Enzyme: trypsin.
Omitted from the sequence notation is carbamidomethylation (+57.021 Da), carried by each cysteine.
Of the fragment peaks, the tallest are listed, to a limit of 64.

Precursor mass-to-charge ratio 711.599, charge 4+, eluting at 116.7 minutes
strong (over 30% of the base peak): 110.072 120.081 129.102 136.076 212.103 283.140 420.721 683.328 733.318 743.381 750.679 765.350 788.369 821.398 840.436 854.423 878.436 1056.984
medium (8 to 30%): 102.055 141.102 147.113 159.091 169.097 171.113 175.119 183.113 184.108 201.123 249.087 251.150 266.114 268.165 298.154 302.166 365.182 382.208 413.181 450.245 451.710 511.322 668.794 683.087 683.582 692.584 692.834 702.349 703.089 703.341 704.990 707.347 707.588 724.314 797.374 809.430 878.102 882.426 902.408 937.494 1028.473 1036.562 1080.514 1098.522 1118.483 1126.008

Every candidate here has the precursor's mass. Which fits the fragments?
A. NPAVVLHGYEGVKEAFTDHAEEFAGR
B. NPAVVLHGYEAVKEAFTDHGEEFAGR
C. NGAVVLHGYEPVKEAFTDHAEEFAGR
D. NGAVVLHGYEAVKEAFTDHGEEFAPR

Answer: B
Matched b and y ions per candidate: 14 for A, 21 for B, 2 for C and 1 for D.

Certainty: firm
Fragment assignments: [(175.119, "y1"), (450.245, "y4"), (765.350, "y7"), (902.408, "y8"), (451.710, "y8++"), (1118.483, "y10"), (668.794, "y12++"), (733.318, "y13++"), (797.374, "y14++"), (882.426, "y16++"), (1028.473, "y18++"), (1056.984, "y19++"), (704.990, "y19+++"), (750.679, "y20+++"), (788.369, "y21+++"), (821.398, "y22+++"), (854.423, "y23+++"), (878.102, "y24+++"), (683.087, "y25++++"), (212.103, "b2"), (283.140, "b3"), (382.208, "b4"), (724.314, "y13-H2O++"), (266.114, "b3-NH3"), (365.182, "b4-NH3"), (184.108, "a2"), (707.347, "p-NH3++++"), (141.102, "PA-CO internal"), (169.097, "PA internal"), (171.113, "AV internal"), (251.150, "LH internal"), (268.165, "PAV internal"), (102.055, "imm. E"), (110.072, "imm. H"), (120.081, "imm. F"), (136.076, "imm. Y"), (878.436, "y24+++ 13C")]